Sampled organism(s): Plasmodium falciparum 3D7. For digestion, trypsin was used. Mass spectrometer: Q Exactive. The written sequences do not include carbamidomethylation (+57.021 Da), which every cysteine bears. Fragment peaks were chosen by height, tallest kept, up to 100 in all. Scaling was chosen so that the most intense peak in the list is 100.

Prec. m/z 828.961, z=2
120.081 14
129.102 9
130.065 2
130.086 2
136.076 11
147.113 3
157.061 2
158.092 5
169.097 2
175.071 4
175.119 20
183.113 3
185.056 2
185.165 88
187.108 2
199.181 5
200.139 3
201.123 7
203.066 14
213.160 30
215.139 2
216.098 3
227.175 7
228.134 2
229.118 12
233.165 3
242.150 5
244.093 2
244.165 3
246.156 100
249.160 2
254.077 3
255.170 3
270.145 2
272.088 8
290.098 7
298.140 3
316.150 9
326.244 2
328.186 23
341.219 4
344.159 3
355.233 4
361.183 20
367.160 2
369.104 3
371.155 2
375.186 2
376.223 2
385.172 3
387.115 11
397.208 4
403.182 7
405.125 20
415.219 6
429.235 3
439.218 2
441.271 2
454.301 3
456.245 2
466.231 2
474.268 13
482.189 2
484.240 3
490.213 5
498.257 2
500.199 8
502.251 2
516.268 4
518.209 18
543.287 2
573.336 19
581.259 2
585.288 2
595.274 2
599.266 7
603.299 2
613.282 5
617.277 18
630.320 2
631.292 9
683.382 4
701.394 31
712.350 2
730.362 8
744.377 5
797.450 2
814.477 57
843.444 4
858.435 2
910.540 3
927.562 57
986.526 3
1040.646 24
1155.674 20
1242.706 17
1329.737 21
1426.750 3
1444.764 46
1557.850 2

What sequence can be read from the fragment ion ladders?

Neutral precursor mass: 1655.907 Da, from m/z 828.961 at charge 2+.

y ions, from the C-terminus, starting at water plus a proton (19.018):
y1 175.119: +156.101 = R
y2 246.156: +71.037 = A
y3 361.183: +115.027 = D
y4 474.268: +113.085 = L/I
y5 573.336: +99.068 = V
y6 701.394: +128.058 = Q
y7 814.477: +113.083 = L/I
y8 927.562: +113.085 = L/I
y9 1040.646: +113.084 = L/I
y10 1155.674: +115.028 = D
y11 1242.706: +87.032 = S
y12 1329.737: +87.031 = S
y13 1444.764: +115.027 = D
y14 1557.850: +113.086 = L/I
End of the y ladder to MH+: 99.06 = V

b fragments, read from the N-terminus, starting with one proton (1.007):
b2 213.160: +212.153 = perhaps L/I + V (order unknown)
b3 328.186: +115.026 = D
b4 415.219: +87.033 = S
b5 502.251: +87.032 = S
b6 617.277: +115.026 = D
b7 730.362: +113.085 = L/I
b8 843.444: +113.082 = L/I

Record: peptide VIDSSDILLQVLDAR, matched; mass 1655.909 Da, calculated. The masses do not tell L from I, so that choice is not read from the ladders.

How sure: secure, 99%
Peaks accounted for: y1 = 175.119, y2 = 246.156, y3 = 361.183, y4 = 474.268, y5 = 573.336, y6 = 701.394, y7 = 814.477, y8 = 927.562, y9 = 1040.646, y10 = 1155.674, y11 = 1242.706, y12 = 1329.737, y13 = 1444.764, y14 = 1557.850, b2 = 213.160, b3 = 328.186, b4 = 415.219, b5 = 502.251, b6 = 617.277, b7 = 730.362, b8 = 843.444, y1-NH3 = 158.092, y3-NH3 = 344.159, y6-H2O = 683.382, y7-NH3 = 797.450, y8-NH3 = 910.540, y13-H2O = 1426.750, b4-H2O = 397.208, b5-H2O = 484.240, b6-H2O = 599.266, b7-H2O = 712.350, a2 = 185.165, SS-H2O internal = 157.061, SS internal = 175.071, DS-H2O internal = 185.056, IL-CO internal = 199.181, QV-CO internal = 200.139, ID-CO internal = 201.123, DS internal = 203.066, IL internal = 227.175, QV internal = 228.134, ID internal = 229.118, LQ internal = 242.150, DSS-H2O internal = 272.088, DSS internal = 290.098, IDS-H2O internal = 298.140, IDS internal = 316.150, LQV internal = 341.219, LLQ internal = 355.233, IDSS internal = 403.182, DSSD internal = 405.125, SDIL internal = 429.235, LLQV internal = 454.301, QVLD internal = 456.245